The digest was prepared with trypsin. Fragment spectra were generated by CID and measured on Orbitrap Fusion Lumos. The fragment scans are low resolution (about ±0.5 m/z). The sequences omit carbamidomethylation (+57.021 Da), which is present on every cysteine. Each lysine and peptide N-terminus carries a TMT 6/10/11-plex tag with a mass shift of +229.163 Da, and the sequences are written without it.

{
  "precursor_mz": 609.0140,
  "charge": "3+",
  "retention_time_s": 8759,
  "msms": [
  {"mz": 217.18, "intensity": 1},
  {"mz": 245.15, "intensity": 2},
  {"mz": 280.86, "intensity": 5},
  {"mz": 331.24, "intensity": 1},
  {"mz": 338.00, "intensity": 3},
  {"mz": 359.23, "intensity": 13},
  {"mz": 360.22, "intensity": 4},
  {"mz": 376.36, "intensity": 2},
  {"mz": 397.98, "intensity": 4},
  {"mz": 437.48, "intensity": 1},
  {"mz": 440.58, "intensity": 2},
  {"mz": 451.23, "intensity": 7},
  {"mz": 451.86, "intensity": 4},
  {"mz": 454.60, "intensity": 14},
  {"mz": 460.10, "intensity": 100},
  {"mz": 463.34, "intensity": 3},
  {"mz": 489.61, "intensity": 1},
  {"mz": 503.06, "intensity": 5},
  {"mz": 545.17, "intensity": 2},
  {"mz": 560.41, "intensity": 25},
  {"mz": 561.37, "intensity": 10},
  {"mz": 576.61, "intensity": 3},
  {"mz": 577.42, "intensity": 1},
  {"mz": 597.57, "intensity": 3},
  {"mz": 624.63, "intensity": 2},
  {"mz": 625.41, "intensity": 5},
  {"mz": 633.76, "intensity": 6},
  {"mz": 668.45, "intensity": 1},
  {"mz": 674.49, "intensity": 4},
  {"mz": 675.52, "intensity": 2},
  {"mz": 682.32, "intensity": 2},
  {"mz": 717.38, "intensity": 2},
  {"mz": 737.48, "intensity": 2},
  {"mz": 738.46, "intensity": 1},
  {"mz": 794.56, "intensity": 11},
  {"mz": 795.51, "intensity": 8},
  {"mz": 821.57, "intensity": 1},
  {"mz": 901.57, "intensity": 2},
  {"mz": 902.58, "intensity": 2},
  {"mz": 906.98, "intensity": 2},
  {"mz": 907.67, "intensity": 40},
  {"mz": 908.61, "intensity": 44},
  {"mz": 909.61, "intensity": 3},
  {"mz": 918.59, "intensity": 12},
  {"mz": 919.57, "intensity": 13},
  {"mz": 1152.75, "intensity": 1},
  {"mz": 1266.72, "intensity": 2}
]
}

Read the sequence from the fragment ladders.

With a charge of 3+, the precursor at m/z 609.0140 amounts to 1824.020 Da as a neutral molecule.

From the C-terminus, the y series, with water plus one proton (19.018) as its origin:
y1 376.36: +357.34 = K(+229.16)
y2 463.34: +86.98 = S
y3 560.41: +97.07 = P
y4 674.49: +114.08 = N
y5 821.57: +147.08 = F
y6 918.59: +97.02 = P
The whole peptide (MH+) lies 906.44 above the last y ion, matching an unassigned stretch

b ions read from the N-terminal end; the starting point is a proton (1.007):
b? 737.48: +736.47 = an unassigned stretch
b? 794.56: +57.08 = G
b? 907.67: +113.11 = L/I

So far the sequence reads [736.47 Da]GLPFNPSK, with masses in place of the unread parts. Leu and Ile weigh the same, so both are written L.

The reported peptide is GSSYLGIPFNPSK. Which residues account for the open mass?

Gap 736.47 -> [TMT6plex]-GSSYL (736.396)
Peptide mass: 1824.019 Da (calculated).

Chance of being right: 99%
Fragment ions:
376.36 → y1
463.34 → y2
560.41 → y3
280.86 → y3 2+
674.49 → y4
338.00 → y4 2+
821.57 → y5
918.59 → y6
460.10 → y6 2+
737.48 → b5
794.56 → b6
397.98 → b6 2+
907.67 → b7
454.60 → b7 2+
503.06 → b8 2+
576.61 → b9 2+
359.23 → y1-NH3
360.22 → y1-NH3 M+1
561.37 → y3 M+1